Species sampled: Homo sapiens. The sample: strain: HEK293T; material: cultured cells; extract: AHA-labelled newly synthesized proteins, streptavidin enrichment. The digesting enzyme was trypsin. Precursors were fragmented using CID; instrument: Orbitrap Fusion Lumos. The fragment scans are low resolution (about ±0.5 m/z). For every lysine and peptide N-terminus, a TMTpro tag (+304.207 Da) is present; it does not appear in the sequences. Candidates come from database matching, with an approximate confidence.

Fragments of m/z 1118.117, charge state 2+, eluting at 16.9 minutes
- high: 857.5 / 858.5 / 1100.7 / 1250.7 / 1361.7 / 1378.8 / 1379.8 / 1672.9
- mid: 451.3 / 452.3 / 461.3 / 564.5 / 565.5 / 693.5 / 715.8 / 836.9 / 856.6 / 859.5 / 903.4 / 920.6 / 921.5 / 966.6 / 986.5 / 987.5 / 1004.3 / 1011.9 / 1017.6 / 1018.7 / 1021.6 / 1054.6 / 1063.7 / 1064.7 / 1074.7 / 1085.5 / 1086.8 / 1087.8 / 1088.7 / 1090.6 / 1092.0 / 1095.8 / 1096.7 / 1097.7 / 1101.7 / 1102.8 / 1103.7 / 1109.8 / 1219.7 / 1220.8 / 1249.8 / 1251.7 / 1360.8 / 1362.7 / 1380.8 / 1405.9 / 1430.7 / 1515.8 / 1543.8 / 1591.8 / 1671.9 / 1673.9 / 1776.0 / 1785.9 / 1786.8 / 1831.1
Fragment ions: 451.3 = y1 +K, 564.5 = y2 +L, 693.5 = y3 +E, 920.6 = y5 +NL, 1021.6 = y6 +T, 1249.8 = y8 +PM, 1378.8 = y9 +E, 461.3 = b1 +R, 857.5 = b5, 986.5 = b6 +E, 1671.9 = b12, 1360.8 = y9-H2O, 1361.7 = y9-NH3, 452.3 = y1 isotope, 565.5 = y2 isotope, 1362.7 = y9-NH3 isotope
ID: RPSPDEPMTNLELK
Est. probability: 0.99
Modified residues: only the fixed ones | Chemical formula: C85[13C]14H165N21[15N]4O30S | Calculated mass: 2234.2226 Da | Explained intensity: 32% | Neutral mass: 2234.219 Da | Order taken from the database: P2-D5, P7-M8, N10-L11